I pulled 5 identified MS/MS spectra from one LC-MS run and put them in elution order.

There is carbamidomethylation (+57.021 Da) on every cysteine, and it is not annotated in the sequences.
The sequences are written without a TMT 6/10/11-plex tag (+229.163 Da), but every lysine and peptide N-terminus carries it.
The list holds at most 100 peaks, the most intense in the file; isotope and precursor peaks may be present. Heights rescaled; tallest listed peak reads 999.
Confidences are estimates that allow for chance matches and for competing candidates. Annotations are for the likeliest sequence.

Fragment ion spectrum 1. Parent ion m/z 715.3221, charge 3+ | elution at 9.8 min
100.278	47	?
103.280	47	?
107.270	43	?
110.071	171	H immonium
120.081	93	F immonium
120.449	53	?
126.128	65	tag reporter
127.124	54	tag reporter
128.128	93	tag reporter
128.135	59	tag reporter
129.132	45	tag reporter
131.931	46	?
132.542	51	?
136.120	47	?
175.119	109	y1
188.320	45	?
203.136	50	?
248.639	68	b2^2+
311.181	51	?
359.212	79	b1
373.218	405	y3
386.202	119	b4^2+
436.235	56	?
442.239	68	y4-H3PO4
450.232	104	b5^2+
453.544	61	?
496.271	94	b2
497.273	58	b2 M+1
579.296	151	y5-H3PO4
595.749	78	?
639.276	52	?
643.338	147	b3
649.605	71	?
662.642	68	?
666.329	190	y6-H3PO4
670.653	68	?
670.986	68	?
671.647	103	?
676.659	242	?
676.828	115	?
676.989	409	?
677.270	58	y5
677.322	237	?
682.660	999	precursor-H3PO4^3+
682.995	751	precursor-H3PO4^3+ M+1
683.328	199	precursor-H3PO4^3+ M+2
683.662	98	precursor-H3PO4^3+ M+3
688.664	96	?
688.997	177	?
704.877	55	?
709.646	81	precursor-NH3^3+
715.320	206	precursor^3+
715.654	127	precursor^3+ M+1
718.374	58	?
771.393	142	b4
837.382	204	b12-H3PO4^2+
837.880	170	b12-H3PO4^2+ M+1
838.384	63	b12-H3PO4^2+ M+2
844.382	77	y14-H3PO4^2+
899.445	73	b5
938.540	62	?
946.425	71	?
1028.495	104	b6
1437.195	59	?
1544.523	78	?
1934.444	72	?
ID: EHFQQEQSHSHS(ph)PTR - 99%

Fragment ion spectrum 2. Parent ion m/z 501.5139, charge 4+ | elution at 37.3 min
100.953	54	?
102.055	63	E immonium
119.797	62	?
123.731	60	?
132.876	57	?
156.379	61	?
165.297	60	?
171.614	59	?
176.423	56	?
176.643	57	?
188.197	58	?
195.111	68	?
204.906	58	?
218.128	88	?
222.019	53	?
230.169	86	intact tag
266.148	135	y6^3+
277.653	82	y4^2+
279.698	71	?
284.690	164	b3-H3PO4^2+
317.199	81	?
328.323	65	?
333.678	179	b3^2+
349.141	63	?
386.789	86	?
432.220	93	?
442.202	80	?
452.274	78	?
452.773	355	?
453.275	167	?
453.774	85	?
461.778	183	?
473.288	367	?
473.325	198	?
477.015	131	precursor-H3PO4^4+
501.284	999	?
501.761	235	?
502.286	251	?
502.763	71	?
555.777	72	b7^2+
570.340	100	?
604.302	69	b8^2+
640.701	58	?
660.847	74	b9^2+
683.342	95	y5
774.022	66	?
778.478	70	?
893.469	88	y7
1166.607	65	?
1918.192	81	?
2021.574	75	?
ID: VRT(ph)PAFEPLEHLER - 90%

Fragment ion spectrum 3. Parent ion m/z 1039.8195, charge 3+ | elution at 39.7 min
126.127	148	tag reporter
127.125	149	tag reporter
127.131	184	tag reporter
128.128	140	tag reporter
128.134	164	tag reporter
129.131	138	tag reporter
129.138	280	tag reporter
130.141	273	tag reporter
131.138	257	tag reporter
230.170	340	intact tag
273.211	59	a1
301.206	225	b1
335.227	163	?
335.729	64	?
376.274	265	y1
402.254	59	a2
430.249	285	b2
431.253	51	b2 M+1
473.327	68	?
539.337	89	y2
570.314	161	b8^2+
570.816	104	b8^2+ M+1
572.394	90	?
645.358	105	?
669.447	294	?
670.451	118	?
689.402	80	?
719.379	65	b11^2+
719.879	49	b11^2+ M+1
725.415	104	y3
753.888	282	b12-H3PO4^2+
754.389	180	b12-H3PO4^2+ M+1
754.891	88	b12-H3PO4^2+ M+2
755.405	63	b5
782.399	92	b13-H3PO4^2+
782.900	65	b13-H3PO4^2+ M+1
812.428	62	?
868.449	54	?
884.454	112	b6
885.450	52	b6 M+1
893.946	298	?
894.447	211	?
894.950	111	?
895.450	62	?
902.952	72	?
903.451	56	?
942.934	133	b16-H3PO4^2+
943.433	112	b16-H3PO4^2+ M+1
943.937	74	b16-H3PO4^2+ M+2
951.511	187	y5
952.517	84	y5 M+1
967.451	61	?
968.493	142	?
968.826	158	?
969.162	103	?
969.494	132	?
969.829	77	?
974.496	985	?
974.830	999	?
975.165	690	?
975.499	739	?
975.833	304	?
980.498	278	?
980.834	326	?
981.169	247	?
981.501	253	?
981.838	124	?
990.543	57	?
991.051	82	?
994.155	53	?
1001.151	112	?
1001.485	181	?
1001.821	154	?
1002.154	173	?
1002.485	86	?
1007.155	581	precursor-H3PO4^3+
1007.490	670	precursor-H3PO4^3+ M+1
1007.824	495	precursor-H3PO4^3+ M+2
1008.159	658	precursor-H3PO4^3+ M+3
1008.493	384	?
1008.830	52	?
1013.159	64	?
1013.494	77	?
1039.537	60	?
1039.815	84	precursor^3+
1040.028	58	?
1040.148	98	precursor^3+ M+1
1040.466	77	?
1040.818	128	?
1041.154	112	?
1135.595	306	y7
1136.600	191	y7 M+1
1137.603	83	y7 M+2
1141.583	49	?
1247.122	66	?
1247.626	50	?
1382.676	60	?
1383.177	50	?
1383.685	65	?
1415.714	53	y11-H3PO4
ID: AEPVEEVRPSNS(ph)GPGS(ph)PSPEWYK - 95%

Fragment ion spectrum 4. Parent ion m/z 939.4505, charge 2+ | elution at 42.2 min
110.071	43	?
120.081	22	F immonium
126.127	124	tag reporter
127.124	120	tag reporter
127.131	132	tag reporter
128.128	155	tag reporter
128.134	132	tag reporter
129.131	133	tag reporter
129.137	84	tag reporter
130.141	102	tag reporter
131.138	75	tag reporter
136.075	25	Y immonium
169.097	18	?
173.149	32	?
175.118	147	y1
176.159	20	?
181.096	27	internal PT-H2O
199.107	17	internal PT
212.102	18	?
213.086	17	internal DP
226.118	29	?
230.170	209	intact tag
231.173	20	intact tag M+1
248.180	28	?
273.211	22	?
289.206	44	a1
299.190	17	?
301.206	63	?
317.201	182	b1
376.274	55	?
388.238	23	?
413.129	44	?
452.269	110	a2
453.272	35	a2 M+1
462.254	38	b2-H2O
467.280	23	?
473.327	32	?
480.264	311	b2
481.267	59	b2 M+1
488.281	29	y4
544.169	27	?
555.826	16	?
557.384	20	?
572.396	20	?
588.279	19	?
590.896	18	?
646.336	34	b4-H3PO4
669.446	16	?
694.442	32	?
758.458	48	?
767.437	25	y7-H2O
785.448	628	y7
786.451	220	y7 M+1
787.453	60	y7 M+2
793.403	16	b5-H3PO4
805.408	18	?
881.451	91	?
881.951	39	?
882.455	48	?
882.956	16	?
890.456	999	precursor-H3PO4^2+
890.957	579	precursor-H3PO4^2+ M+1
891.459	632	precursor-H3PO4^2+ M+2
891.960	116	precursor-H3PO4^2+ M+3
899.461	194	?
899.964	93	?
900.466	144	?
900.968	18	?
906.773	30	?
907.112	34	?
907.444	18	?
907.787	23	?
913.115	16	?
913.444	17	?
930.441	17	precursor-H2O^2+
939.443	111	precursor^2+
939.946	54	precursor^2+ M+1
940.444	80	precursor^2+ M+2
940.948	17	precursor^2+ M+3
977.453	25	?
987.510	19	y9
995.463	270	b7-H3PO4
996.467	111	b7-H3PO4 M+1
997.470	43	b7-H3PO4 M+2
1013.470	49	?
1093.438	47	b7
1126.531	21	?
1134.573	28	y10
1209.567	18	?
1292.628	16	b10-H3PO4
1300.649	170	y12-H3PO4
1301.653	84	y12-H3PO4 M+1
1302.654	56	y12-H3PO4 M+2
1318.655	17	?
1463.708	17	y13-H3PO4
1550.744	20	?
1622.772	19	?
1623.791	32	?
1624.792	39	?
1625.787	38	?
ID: SYPS(ph)FSDPTVLAER - 99%

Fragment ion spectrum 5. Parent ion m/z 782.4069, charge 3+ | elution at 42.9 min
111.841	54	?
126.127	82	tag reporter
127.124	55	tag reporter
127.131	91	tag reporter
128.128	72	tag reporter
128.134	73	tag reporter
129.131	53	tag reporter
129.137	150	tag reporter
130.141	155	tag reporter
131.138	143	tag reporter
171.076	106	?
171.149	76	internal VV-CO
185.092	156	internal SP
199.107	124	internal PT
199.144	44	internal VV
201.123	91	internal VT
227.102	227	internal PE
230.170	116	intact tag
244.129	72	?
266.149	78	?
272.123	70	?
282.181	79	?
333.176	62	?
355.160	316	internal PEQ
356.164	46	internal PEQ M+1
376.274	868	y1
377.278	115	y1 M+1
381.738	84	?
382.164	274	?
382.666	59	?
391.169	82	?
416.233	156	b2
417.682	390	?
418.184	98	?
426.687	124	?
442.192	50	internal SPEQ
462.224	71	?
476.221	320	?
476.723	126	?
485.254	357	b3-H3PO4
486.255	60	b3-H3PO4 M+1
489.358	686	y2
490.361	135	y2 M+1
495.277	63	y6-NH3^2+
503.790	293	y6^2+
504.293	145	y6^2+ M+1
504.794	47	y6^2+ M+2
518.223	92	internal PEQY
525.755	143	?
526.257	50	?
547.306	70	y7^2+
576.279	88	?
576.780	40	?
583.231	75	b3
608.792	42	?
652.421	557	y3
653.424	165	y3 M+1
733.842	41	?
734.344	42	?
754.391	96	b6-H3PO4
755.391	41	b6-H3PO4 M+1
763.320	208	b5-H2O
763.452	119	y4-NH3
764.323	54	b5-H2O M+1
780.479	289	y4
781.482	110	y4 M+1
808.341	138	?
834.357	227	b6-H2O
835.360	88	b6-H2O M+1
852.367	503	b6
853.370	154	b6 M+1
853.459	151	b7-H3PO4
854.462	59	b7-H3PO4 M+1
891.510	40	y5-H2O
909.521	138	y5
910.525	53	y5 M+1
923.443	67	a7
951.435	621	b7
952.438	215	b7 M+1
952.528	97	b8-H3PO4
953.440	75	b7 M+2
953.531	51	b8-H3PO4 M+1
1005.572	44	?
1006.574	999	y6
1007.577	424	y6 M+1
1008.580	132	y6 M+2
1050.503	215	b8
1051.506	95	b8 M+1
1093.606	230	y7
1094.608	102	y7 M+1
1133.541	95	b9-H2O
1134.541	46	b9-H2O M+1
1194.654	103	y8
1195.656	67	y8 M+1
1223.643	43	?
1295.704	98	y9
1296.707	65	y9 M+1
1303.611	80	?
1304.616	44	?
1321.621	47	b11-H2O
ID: ADS(ph)PTAVVTTSPEQYIK - 99%

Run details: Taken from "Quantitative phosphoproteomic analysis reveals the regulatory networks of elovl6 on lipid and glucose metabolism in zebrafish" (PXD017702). The origin of the sample is Danio rerio. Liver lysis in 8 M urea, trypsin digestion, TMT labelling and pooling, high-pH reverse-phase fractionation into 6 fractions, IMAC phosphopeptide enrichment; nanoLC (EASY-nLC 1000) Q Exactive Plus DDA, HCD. Sample details: material: liver; extract: IMAC phosphopeptide enrichment; tmt mix: wild type and elovl6 knockout livers. Peptides were generated by digestion with trypsin. Acquired on Q Exactive Plus with HCD.